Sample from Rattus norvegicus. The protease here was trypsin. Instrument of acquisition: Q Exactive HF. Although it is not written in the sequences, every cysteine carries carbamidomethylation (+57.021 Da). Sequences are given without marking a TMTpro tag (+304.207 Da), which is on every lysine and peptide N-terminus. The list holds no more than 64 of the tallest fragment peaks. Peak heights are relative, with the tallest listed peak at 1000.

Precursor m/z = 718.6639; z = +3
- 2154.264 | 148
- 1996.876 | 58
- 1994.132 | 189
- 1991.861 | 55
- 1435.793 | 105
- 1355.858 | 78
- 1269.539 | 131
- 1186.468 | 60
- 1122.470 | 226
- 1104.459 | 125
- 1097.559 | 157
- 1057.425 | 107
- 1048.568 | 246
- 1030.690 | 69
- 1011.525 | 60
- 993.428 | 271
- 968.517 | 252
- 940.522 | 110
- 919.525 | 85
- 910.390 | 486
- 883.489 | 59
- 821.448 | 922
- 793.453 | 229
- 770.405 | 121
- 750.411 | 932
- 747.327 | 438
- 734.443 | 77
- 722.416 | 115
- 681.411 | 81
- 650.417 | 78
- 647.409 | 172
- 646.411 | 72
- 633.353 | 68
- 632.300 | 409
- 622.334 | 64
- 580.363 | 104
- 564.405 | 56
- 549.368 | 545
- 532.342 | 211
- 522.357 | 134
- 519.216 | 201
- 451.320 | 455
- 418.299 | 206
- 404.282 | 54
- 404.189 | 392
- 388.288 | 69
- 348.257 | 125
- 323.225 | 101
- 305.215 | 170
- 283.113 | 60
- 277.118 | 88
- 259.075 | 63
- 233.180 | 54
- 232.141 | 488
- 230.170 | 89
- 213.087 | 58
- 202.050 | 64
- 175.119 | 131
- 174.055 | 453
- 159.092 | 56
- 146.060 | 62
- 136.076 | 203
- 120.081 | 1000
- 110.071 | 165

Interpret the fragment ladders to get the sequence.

Precursor m/z 718.6639, charge 3+, neutral mass 2152.970 Da.

y-ion series, C-terminus onward, starting at 19.018 (water plus a proton):
y1 175.119: +156.101 = R
y2 232.141: +57.022 = G
y4 404.189: +172.048 = a gap that fits D + G (order open)
y5 519.216: +115.027 = D
y6 632.300: +113.084 = L/I
y7 747.327: +115.027 = D
y8 910.390: +163.063 = Y
y9 1057.425: +147.035 = M(+15.99)
y10 1186.468: +129.043 = E
Delta (MH+ - last y): 967.51 = an unassigned stretch

b series read N-terminus first; origin at a proton (1.007):
b1 418.299: +417.292 = L/I with the terminal +304.21
b2 532.342: +114.043 = N
b ion 750.411: +218.069 = a gap that fits A + M(+15.99), or M + S (order open)
b ion 821.448: +71.037 = A
b ion 968.517: +147.069 = F
b ion 1097.559: +129.042 = E

What the steps support is LN{218.069}AFEM[Oxidation]YDLD{172.048}GR; they leave the rest open. L = Leu or Ile.

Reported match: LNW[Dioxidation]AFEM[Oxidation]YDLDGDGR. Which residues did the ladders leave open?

218.069 = W[Dioxidation] (calculated 218.069)
172.048 = GD (calculated 172.048)
Total: 2152.970 Da calculated, 2152.970 Da from the precursor.

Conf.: strong
Explained peaks:
ion	m/z
immonium F	120.08
b3	750.41
b4	821.45
y2	232.14
y8	910.39
y7	747.33
y6	632.30
y4	404.19
y9-64	993.43
b5	968.52
a4	793.45
y10-64	1122.47
b2	532.34
b1	418.30
immonium Y	136.08
y5	519.22
tag ion	305.22
b6	1097.56
y11-64	1269.54
y1	175.12
a3	722.42
a5	940.52
y9	1057.43
int. FE	277.12
y10	1186.47
immonium W	159.09